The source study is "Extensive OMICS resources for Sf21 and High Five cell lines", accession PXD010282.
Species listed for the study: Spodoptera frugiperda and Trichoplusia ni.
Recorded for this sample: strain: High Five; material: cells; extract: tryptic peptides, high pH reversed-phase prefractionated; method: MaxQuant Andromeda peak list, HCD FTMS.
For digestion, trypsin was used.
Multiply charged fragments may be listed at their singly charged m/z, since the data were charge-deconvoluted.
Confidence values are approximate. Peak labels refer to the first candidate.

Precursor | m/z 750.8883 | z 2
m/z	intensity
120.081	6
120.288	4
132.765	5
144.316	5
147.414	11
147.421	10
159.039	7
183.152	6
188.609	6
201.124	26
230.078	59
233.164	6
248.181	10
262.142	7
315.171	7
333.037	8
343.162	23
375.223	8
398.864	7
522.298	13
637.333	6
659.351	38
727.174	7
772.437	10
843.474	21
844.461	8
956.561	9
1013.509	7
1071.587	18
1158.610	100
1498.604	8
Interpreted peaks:
262.142  y2
375.223  y3
522.298  y4
659.351  y5
772.437  y6
843.474  y7
956.561  y8
1071.587  y9
1158.610  y10
159.039  b1
230.078  b2
343.162  b3
315.171  a3
201.124  internal LS
120.081  immonium F
Top candidate: (+43.01)-DALSDLAIHFLDK [0.85] or none of these [0.15]
Elemental formula: C67H105N17O22
Precursor error: +0.0 ppm
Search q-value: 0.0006
Observed mass: 1499.762 Da
Order not fixed by the main ion series: D12-K13